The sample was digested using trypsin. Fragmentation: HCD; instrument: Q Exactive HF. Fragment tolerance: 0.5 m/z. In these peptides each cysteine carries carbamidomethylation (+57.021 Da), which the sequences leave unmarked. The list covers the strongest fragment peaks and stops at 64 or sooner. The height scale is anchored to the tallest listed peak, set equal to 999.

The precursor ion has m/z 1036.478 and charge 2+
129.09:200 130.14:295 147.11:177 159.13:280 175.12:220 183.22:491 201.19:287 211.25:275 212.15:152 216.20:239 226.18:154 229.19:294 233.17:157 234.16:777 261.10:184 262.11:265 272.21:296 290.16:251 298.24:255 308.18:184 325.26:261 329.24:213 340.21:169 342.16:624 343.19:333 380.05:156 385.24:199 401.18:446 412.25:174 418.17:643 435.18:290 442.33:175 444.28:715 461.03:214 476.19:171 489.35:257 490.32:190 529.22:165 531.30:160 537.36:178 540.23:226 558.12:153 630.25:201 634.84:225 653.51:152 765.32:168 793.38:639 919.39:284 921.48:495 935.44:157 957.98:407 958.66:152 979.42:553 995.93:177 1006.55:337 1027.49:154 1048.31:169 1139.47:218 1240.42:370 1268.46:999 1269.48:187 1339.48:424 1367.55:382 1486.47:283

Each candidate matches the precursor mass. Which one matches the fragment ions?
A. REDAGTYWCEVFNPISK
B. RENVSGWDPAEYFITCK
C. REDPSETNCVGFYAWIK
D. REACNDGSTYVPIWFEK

REDAGTYWCEVFNPISK, listed as A.

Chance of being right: 0.99
Interpreted peaks: [(129.09, "a1+ or y1-H2O+"), (130.14, "y1-NH3+"), (147.11, "y1+"), (159.13, "imm. W"), (216.20, "y2-H2O+"), (234.16, "y2+"), (329.24, "y3-H2O+"), (401.18, "b3+"), (444.28, "y4+"), (529.22, "b5+"), (540.23, "y5-H2O+"), (630.25, "b6+"), (634.84, "b10++"), (765.32, "a7+"), (793.38, "b7+"), (958.66, "y16++"), (979.42, "b8+"), (1027.49, "parent-H2O++"), (1139.47, "b9+"), (1268.46, "b10+"), (1269.48, "b10+ isotope"), (1367.55, "b11+")]